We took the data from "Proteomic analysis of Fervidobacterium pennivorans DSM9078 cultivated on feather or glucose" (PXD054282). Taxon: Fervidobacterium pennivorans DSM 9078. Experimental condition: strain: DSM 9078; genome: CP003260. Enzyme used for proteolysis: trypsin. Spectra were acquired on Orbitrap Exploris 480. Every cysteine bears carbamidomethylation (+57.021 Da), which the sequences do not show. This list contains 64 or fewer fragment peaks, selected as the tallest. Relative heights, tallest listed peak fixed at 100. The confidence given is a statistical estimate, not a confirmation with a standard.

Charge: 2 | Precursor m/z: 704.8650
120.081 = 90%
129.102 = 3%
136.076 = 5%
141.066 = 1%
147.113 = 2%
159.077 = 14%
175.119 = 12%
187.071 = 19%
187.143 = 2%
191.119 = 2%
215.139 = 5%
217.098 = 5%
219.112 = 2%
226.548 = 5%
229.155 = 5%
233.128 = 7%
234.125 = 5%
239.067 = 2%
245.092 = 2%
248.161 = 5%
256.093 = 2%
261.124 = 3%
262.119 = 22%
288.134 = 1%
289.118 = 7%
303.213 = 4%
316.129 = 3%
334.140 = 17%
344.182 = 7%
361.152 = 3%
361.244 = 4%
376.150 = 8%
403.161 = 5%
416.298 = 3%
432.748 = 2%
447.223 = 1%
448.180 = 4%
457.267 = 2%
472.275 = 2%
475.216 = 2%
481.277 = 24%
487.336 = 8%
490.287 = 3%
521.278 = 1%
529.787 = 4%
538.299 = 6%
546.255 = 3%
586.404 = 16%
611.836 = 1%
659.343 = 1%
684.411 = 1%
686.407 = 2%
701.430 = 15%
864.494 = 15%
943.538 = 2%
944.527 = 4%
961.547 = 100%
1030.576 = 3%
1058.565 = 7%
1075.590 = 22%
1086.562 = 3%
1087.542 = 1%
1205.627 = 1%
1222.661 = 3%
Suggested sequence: DAFNPYDVAIKR (confidence 0.99)
Mods: none; Formula: C64H97N17O19; Monoisotopic mass: 1407.7147 Da; Mass error: +0.6 ppm; Cleavages seen: 10 of 11; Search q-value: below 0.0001; Protein's organism: Fervidobacterium pennivorans; Residues the ladder does not order: D1-A2
Interpreted peaks: [(120.081, "imm F"), (136.076, "imm Y"), (159.077, "a2"), (175.119, "y1"), (187.071, "b2"), (191.119, "int(AF-CO)"), (219.112, "int(AF)"), (233.128, "int(PY-CO)"), (234.125, "int(FN-CO)"), (261.124, "int(PY)"), (262.119, "int(FN)"), (303.213, "y2"), (316.129, "b3-H2O"), (334.140, "b3"), (376.150, "int(PYD)"), (416.298, "y3"), (432.748, "y7++"), (448.180, "b4"), (472.275, "y8-H2O++"), (475.216, "int(PYDV)"), (481.277, "y8++"), (487.336, "y4"), (529.787, "y9-NH3++"), (538.299, "y9++"), (546.255, "int(PYDVA)"), (586.404, "y5"), (611.836, "y10++"), (659.343, "int(PYDVAI)"), (684.411, "y6-NH3"), (701.430, "y6"), (864.494, "y7"), (943.538, "y8-H2O"), (944.527, "y8-NH3"), (961.547, "y8"), (1058.565, "y9-NH3"), (1075.590, "y9"), (1205.627, "y10-NH3"), (1222.661, "y10")]